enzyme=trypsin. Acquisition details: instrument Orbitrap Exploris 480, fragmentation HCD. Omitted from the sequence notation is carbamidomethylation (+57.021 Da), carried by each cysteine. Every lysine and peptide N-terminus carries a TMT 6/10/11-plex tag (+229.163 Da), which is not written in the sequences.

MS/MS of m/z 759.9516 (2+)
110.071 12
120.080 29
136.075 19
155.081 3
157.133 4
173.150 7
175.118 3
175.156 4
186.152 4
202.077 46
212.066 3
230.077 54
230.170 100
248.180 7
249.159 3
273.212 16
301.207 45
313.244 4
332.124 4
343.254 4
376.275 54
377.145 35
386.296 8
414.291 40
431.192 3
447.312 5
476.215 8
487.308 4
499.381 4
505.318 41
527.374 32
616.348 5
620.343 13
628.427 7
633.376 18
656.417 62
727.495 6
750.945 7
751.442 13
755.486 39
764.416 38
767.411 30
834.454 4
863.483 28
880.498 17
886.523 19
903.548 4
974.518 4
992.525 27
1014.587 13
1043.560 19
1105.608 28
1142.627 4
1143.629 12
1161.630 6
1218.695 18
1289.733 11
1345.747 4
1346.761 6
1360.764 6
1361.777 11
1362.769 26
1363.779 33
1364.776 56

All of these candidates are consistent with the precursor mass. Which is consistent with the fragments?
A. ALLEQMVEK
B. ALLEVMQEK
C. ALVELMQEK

Answer: B
Count the b and y ions that match: 12 for A, 16 for B and 12 for C.

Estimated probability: 0.99
Interpreted peaks:
m/z 230.170: intact tag
m/z 656.417: b4
m/z 376.275: y1
m/z 301.207: b1
m/z 505.318: y2
m/z 414.291: b2
m/z 755.486: b5
m/z 764.416: y4
m/z 527.374: b3
m/z 863.483: y5
m/z 1105.608: y7
m/z 992.525: y6
m/z 886.523: b6
m/z 1218.695: y8
m/z 633.376: y3
m/z 273.212: a1
m/z 1014.587: b7
m/z 751.442: p-NH3++
m/z 1143.629: b8
m/z 386.296: a2
m/z 750.945: p-H2O++
m/z 628.427: a4
m/z 727.495: a5
m/z 616.348: y3-NH3
m/z 499.381: a3
m/z 487.308: y2-H2O
m/z 974.518: y6-H2O